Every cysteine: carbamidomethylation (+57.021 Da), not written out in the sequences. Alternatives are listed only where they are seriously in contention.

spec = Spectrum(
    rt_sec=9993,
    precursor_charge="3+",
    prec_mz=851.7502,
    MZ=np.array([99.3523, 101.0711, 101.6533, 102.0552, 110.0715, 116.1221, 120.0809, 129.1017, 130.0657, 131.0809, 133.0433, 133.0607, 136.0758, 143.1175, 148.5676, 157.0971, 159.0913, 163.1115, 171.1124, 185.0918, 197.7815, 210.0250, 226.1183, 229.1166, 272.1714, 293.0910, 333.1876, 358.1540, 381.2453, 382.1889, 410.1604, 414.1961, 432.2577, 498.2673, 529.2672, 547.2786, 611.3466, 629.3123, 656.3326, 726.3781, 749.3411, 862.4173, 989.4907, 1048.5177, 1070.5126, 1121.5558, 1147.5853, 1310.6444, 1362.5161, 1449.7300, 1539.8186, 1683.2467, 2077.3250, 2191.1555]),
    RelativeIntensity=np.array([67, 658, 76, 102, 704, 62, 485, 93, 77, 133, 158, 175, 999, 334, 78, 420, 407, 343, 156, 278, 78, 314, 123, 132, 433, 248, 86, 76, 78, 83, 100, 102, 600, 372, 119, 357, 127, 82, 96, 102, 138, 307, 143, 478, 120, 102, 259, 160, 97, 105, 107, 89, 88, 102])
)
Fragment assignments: 432.2577 y4, 547.2786 y5, 749.3411 y7, 862.4173 y8, 1048.5177 y10, 1147.5853 y11, 1310.6444 y12, 1070.5126 y19++, 185.0918 b2, 414.1961 b4, 529.2672 y5-H2O, 157.0971 a2, 143.1175 internal-GL-CO, 171.1124 internal-GL, 226.1183 internal-PQ, 101.0711 imm(Q), 110.0715 imm(H), 136.0758 imm(Y)
ID: SPQTYMDGLLHYVSVISDN(deam)SGLR (0.90)
Modifications: deamidation on N19; Elemental formula: C111H173N29O38S; Monoisotopic mass: 2552.2217 Da; Error: +2.8 ppm; Cleavages seen: 9 of 22; Protein match: Laminin subunit alpha-3 (LAMA3, Q16787); Species: Homo sapiens; Precursor neutral mass: 2552.229 Da

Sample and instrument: This one is from Homo sapiens. Digestion of the proteins employed trypsin. Fragmentation by HCD.